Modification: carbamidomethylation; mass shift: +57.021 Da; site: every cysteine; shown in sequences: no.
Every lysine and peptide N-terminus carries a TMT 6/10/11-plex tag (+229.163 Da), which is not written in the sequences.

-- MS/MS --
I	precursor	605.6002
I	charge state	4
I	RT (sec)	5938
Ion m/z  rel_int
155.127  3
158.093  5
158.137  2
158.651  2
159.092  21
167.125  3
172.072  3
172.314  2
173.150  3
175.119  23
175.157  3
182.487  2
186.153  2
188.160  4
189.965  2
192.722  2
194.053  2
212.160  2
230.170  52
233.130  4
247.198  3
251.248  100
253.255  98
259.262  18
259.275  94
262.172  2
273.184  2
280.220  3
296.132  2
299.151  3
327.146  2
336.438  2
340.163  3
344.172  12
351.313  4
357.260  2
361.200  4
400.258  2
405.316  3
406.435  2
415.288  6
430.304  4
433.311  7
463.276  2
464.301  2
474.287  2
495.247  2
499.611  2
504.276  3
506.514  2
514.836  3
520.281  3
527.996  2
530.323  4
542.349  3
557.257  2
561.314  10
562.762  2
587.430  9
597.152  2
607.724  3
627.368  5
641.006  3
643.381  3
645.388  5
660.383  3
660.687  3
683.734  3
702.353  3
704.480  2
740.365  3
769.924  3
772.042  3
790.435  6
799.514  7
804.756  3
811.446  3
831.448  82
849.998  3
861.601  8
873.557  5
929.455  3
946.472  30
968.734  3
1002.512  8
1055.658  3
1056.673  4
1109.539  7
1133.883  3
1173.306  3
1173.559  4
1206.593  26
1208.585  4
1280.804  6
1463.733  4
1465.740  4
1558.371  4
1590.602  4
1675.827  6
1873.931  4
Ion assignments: y1-NH3 at 158.093, W immonium at 159.092, y1 at 175.119, tag ion at 230.170, y2-NH3 at 344.172, y2 at 361.200, b3++ at 400.258, y3 at 474.287, y4 at 561.314, b1 at 587.430, int. PDGK at 627.368, y5 at 660.383, b3 at 799.514, y7 at 831.448, y8-NH3 at 929.455, y8 at 946.472, y9 at 1109.539, y10 at 1206.593
Peptide matches:
* KPDGKPYN(deam)GNVSIWR, probability 0.99
Modifications: deamidation on N8
Intensity explained: 35%
Bond coverage: 11 of 14
Stretches of unproven order: P2-D3, G4-K5, G9-N10

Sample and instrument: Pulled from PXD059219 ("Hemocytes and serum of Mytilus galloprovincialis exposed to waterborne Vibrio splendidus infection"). The sample originates from Mytilus galloprovincialis. Sample details: run type: fraction series; material: hemocytes; tmt mix: 5 control and 5 Vibrio splendidus infected pools; fraction: high pH fraction 7. The digestion used trypsin. The spectra were recorded on LTQ Orbitrap Elite.